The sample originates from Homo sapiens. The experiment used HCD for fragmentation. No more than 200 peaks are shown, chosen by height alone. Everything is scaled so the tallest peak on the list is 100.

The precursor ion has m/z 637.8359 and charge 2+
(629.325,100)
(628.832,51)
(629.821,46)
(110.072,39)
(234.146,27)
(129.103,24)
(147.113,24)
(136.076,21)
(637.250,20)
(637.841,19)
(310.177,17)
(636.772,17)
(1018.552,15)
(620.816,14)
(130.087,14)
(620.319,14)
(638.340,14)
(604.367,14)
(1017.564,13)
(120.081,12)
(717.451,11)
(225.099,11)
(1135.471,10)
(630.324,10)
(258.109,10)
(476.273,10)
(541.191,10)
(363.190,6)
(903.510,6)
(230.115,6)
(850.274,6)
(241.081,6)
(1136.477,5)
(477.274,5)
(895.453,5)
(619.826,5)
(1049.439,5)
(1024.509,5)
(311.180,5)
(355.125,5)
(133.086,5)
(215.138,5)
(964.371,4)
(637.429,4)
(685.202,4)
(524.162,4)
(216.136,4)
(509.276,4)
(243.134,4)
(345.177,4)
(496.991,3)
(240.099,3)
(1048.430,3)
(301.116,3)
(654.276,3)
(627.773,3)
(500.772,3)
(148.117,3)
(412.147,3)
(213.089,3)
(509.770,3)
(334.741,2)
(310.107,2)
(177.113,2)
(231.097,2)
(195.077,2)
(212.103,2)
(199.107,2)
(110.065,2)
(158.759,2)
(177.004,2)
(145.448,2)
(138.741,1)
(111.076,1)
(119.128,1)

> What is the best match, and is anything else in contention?
1. QENGELKIESK, 99%

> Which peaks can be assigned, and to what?
| m/z | ion |
|---|---|
| 129.10 | y(1)-H2O |
| 130.09 | y(1)-NH3 |
| 147.11 | y(1) |
| 148.12 | y(1) isotope |
| 215.14 | internal EL-CO |
| 216.14 | y(2)-H2O |
| 230.12 | a(2) |
| 234.15 | y(2) |
| 240.10 | b(2)-H2O |
| 241.08 | b(2)-NH3 |
| 243.13 | internal EL |
| 258.11 | b(2) |
| 301.12 | internal ENG |
| 345.18 | y(3)-H2O |
| 355.13 | b(3)-NH3 |
| 363.19 | y(3) |
| 412.15 | b(4)-NH3 |
| 476.27 | y(4) |
| 477.27 | y(4) isotope |
| 500.77 | y(9)-NH3++ |
| 509.28 | y(9)++ |
| 541.19 | b(5)-NH3 |
| 604.37 | y(5) |
| 628.83 | prec-H2O++ |
| 629.33 | prec-NH3++ |
| 629.82 | prec-NH3++ isotope |
| 630.32 | prec-NH3++ 2nd isotope |
| 654.28 | b(6)-NH3 |
| 717.45 | y(6) |
| 895.45 | b(8)-NH3 |
| 903.51 | y(8) |
| 1017.56 | y(9) |
| 1024.51 | b(9)-NH3 |

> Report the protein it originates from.
UDP-glucuronic acid decarboxylase 1 (UXS1, Q8NBZ7), residues 44 to 54.

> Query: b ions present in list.
b2.

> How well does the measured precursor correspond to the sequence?
The expected m/z is 637.8330, making the error +4.6 ppm.